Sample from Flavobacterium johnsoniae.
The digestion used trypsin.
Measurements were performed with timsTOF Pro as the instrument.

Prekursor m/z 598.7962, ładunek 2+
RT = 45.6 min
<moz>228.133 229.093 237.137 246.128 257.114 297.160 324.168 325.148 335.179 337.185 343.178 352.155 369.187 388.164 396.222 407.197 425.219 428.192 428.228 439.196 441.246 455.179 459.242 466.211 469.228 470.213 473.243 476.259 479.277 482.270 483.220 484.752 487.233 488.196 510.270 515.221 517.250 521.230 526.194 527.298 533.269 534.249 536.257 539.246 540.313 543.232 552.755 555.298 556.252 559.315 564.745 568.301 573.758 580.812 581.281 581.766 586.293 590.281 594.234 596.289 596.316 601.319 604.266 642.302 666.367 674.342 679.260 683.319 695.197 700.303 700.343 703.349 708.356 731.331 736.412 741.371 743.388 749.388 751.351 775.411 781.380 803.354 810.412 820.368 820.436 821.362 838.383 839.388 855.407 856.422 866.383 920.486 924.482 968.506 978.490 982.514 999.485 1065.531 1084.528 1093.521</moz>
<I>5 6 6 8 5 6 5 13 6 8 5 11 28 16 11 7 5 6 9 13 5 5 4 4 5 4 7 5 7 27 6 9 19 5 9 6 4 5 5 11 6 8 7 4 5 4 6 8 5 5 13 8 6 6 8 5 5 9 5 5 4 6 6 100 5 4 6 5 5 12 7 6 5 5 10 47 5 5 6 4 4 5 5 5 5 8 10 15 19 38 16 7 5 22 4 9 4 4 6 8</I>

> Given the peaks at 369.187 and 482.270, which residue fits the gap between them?
Spacing 113.083 -> leucine or isoleucine (L/I), residue mass 113.084.

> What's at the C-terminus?
Histidine (H)

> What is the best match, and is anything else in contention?
1. NNINVC[Carbamidomethyl]INVH [99%]

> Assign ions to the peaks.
{"229.093": "b2", "237.137": "y2-H2O", "324.168": "b3-H2O", "325.148": "b3-NH3", "369.187": "y3", "388.164": "int. C[Carbamidomethyl]IN", "439.196": "b4-NH3", "441.246": "int. NINV", "482.270": "y4", "484.752": "y8++", "487.233": "int. INVC[Carbamidomethyl]", "590.281": "precursor-NH3++", "642.302": "y5", "741.371": "y6", "838.383": "y7-NH3", "855.407": "y7", "968.506": "y8"}

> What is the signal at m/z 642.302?
m/z 642.302, ion y5, the last 5 residues (CINVH), charge 1+.

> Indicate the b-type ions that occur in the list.
b2.